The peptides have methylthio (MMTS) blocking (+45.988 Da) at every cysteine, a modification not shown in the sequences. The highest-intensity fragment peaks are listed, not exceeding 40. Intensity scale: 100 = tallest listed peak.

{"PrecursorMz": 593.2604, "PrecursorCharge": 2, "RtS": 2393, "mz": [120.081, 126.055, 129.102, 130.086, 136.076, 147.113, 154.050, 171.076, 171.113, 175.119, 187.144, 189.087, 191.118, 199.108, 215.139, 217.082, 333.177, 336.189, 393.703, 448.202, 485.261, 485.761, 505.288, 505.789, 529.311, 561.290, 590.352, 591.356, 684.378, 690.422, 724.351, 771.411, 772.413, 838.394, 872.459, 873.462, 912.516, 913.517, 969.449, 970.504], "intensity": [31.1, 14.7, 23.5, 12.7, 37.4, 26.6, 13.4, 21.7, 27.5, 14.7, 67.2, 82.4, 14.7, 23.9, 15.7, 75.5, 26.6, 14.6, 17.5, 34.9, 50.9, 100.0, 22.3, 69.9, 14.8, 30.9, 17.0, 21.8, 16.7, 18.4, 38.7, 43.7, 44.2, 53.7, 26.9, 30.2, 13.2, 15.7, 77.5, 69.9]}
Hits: {"SEMNYIDGEK": "almost certain"}
Elemental formula: C49H76N12O20S
Calculated monoisotopic mass: 1184.5020 Da
Matched intensity: 32%
Precursor neutral mass: 1184.506 Da
Peak labels: y1-H2O = 129.102, y1-NH3 = 130.086, immonium Y = 136.076, y1 = 147.113, a2 = 189.087, b2 = 217.082, y3 = 333.177, y4 = 448.202, y5 = 561.290, y6 = 724.351, y7 = 838.394

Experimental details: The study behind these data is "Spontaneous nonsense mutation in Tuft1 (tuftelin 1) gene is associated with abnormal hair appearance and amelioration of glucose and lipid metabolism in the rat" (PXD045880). organism=Rattus norvegicus. Sample conditions: strain: BXH6 recombinant inbred; material: liver; genotype: wild type. Proteins were cut into peptides with trypsin. Acquisition: HCD on Orbitrap Exploris 480.